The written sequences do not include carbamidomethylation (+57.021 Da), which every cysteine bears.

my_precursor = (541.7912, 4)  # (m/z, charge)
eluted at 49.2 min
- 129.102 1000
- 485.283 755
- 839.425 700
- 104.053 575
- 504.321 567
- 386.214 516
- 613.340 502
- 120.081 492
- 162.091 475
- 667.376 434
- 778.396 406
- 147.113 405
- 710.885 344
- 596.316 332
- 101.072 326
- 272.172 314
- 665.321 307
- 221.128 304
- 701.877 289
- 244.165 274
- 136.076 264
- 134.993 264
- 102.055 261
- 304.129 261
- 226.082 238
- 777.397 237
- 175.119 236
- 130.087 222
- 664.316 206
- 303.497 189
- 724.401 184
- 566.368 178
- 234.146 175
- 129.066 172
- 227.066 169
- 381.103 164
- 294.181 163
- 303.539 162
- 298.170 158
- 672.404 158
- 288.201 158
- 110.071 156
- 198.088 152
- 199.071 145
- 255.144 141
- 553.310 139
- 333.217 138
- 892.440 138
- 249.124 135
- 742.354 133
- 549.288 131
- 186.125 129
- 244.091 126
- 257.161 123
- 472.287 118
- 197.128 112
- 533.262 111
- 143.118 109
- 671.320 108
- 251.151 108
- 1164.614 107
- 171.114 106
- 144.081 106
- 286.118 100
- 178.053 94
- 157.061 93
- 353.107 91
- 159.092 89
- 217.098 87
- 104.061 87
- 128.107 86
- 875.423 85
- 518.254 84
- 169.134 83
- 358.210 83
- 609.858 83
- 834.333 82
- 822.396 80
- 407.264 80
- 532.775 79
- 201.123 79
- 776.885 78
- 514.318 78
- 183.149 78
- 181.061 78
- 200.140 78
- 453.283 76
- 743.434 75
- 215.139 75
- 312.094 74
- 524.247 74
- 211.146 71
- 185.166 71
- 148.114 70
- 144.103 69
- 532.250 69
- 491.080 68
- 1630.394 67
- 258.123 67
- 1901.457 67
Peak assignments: 175.119 (y1), 272.172 (y2), 386.214 (y3), 485.283 (y4), 613.340 (y5), 664.316 (y11 2+), 129.066 (b2), 257.161 (b3), 453.283 (b5), 566.368 (b6), 333.217 (b7 2+), 553.310 (b11 2+), 609.858 (b12 2+), 667.376 (b13 2+), 710.885 (b14 2+), 255.144 (y2-NH3), 596.316 (y5-NH3), 120.081 (b3-H2O 2+), 701.877 (b14-H2O 2+), 101.072 (a2), 104.053 (imm(M)), 110.071 (imm(H))
Plausible peptides:
  AGKPVIVATHMLDSMQVNPR [firm]
Modifications: none | Calculated monoisotopic mass: 2163.1293 Da | Error: +3.0 ppm | Cleavages seen: 15 of 19 | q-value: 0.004 | Protein match: Pyruvate kinase (pyk, A0ABT6TGY2) | Location: 267-286 | Precursor neutral mass: 2163.136 Da | Stretches of unproven order: A1-G2, P4-V5, A8-T9, H10-M11

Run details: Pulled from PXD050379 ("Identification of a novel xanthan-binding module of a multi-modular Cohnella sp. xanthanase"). The sample was sourced from Cohnella sp. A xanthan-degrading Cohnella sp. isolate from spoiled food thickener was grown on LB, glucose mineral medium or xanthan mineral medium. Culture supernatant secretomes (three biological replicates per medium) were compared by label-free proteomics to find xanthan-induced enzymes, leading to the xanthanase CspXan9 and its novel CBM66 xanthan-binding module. Recorded for this sample: strain: 56 VKM B-36720; genome: JAZDQE000000000; material: culture supernatant (secretome); extract: in-gel tryptic digest. The peptides result from digestion with trypsin. Instrument and fragmentation method: Q Exactive HF, HCD.